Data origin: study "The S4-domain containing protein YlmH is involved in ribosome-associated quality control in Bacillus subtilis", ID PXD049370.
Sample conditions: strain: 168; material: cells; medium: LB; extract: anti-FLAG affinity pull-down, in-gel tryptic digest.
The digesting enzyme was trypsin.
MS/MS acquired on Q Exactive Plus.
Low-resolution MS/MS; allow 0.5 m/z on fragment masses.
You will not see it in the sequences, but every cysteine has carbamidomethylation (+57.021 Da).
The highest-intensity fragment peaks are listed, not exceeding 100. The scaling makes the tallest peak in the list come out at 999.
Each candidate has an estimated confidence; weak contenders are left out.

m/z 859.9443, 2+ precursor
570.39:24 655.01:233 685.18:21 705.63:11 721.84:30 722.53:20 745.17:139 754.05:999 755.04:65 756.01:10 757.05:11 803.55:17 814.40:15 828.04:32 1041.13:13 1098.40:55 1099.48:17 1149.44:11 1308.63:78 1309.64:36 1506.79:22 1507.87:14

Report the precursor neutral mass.
1717.874 Da, the result of (m/z minus 1.00728) times 2.

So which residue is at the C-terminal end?
Residue: arginine (R).

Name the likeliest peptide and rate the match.
  LVPTPIGNLEDM[Oxidation]TFR 0.99

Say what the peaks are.
| m/z | ion |
|---|---|
| 570.39 | y4 |
| 655.01 | y11²⁺ |
| 685.18 | y5 |
| 745.17 | y13-H2O²⁺ |
| 754.05 | y13²⁺ |
| 814.40 | y6 |
| 1098.40 | y9 |
| 1099.48 | y9 13C |
| 1308.63 | y11 |
| 1309.64 | y11 13C |
| 1506.79 | y13 |
| 1507.87 | y13 13C |

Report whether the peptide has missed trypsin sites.
No site was missed.

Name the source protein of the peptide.
Ribosomal RNA small subunit methyltransferase I (rsmI, P37544), residues 19 to 33.